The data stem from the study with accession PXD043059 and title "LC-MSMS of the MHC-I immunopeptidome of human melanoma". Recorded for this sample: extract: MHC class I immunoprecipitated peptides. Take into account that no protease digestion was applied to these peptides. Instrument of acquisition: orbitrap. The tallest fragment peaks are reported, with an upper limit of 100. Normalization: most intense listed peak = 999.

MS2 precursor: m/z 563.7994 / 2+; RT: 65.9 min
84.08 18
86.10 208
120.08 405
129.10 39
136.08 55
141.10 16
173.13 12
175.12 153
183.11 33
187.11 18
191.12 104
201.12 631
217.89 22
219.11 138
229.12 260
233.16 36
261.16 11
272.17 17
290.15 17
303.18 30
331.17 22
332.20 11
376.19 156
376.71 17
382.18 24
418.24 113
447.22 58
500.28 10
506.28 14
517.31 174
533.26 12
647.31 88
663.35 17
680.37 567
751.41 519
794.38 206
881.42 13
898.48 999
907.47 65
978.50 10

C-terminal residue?
R, that is, arginine.

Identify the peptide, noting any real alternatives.
DIFAYVKDR
Confidence: 0.99

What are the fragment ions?
84.08 (imm(K-17)), 86.10 (imm(L/I)), 120.08 (imm(F)), 136.08 (imm(Y)), 175.12 (y1), 201.12 (a2), 229.12 (b2), 290.15 (y2), 382.18 (FAY internal), 418.24 (y3), 447.22 (b4), 500.28 (y4-17), 506.28 (y8^2), 517.31 (y4), 663.35 (y5-17), 680.37 (y5), 751.41 (y6), 898.48 (y7)
Further peaks fit a co-eluting peptide: FAIFNTEQR [z=2] - 219.11 (b2), 303.18 (y2), 332.20 (b3), 647.31 (y5), 794.38 (y6), 907.47 (y7), 978.50 (y8)